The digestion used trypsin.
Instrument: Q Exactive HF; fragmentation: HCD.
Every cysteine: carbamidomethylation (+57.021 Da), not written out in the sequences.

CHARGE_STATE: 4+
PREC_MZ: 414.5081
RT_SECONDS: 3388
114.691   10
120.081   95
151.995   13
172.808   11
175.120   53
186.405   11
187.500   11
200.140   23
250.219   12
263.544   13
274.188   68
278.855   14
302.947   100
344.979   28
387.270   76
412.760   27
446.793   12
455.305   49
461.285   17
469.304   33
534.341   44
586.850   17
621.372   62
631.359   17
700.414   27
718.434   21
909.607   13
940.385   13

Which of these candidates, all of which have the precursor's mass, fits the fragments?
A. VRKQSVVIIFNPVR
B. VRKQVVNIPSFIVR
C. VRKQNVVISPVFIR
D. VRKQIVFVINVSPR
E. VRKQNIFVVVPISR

VRKQVVNIPSFIVR, listed as B.

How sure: 99%
Ion assignments: y1 175.120; y2 274.188; y3 387.270; y4 534.341; y5 621.372; y6 718.434; y12²⁺ 700.414; b7²⁺ 412.760; b8²⁺ 469.304; b12³⁺ 461.285; imm(F) 120.081